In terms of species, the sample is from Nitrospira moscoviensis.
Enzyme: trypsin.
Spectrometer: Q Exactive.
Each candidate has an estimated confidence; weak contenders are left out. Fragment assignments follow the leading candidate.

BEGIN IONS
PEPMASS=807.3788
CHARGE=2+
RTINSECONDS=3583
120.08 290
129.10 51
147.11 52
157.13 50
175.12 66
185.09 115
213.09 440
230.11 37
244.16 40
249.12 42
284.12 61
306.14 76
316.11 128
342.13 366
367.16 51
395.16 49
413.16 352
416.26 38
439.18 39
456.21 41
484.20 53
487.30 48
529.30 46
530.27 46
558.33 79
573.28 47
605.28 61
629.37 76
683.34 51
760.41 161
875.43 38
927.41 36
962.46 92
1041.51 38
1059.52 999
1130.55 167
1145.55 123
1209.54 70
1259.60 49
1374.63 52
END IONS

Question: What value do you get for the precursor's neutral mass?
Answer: The value is 1612.743 Da, the product of (m/z − 1.00728) and 2.

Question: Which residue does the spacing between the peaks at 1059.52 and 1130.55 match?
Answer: The two peaks differ by 71.03; this matches alanine (A), residue mass 71.04.

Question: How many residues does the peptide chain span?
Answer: Number of residues: 17.

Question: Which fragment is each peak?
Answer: y1+ 175.12; internal PS 185.09; internal PD 213.09; internal APD 284.12; internal DEA 316.11; internal PDE 342.13; internal APDE 413.16; y4+ 416.26; a5+ 456.21; b5+ 484.20; y5+ 487.30; y11++ 530.27; y6+ 558.33; y7+ 629.37; y8+ 760.41; y9+ 875.43; y10+ 962.46; y11-H2O+ 1041.51; y11+ 1059.52; y12+ 1130.55; y13+ 1259.60; y14+ 1374.63

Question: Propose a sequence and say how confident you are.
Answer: AAPDEAPSDMAAAAGLR (confidence 0.99)

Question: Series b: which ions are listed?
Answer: b5.

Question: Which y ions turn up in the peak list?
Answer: y1, y4, y5, y6, y7, y8, y9, y10, y11, y12, y13 and y14.

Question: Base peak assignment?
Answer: m/z 1059.52, ion y11+, the last 11 residues (PSDMAAAAGLR), charge 1+.

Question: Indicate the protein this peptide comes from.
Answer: 3-oxoacyl-[acyl-carrier-protein] synthase 3 (fabH, A0A0K2G958), residues 46 to 62.